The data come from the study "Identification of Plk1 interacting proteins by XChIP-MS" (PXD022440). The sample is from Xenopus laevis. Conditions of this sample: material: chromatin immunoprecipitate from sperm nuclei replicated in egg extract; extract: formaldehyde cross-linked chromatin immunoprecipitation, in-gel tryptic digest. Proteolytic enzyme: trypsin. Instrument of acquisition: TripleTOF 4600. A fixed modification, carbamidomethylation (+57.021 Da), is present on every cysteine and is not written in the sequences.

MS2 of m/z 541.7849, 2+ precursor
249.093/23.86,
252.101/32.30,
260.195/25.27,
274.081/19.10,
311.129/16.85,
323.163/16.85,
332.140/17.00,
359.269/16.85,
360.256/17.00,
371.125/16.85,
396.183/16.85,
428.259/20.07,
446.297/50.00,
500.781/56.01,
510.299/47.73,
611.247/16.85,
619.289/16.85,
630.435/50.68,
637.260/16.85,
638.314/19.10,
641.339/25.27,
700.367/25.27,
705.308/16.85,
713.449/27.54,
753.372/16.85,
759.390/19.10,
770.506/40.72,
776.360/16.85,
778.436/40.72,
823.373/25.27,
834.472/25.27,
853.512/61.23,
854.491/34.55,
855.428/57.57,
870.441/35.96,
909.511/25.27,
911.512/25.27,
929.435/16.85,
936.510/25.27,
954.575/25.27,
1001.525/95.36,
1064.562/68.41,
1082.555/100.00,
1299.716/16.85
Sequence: M(+15.99)TGM(+15.99)AISVIK (prob. 0.90)
Chemical formula: C45H83N11O15S2; Calculated monoisotopic mass: 1081.5512 Da; Explained intensity: 21%; Bond coverage: 4 of 9; Order not shown by the fragments: M1-T2, G3-I6, I9-K10
Labelled peaks: 1082.555 -> p | 446.297 -> y_4 | 260.195 -> y_2 | 823.373 -> b_8 | 834.472 -> y_8 | 249.093 -> b_2 | 359.269 -> y_3 | 637.260 -> b_6